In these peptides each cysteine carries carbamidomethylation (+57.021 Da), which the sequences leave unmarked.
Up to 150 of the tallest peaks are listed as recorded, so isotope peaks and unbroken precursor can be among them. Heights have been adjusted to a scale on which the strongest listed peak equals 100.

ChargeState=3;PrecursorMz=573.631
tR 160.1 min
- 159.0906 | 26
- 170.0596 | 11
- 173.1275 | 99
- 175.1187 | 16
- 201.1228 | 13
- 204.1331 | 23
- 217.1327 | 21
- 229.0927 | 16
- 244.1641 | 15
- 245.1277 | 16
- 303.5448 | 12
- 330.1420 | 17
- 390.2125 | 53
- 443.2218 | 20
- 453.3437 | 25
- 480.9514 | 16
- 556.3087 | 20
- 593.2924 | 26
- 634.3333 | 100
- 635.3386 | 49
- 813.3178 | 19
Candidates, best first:
  LTNNLAIDTEPFWGK	very likely
Mods: none | Theoretical neutral mass: 1717.8675 Da | Share of listed intensity explained: 59% | Bond coverage: 5 of 14 | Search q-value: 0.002 | Protein's organism: Pseudomonas aeruginosa | Measured neutral mass: 1717.871 Da
Assignments:
mz,ion
204.13,y2
390.21,y3
634.33,y5
443.22,b4
556.31,b5
217.13,internal-PF-CO
229.09,internal-NN
245.13,internal-PF
330.14,internal-TNN
159.09,imm. W
635.34,y5 13C

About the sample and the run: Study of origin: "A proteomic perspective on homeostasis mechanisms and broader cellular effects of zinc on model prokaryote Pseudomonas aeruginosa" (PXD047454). The sample originates from Pseudomonas aeruginosa PAO1. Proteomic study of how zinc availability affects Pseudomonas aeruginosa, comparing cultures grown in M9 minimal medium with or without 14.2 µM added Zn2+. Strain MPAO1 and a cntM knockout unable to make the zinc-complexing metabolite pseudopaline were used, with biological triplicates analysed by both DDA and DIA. Sample details: material: cells; medium: M9 minimal medium; time: 16 h (mid-log phase). Cleaved with trypsin. The mass spectrometer used for acquisition was Q Exactive.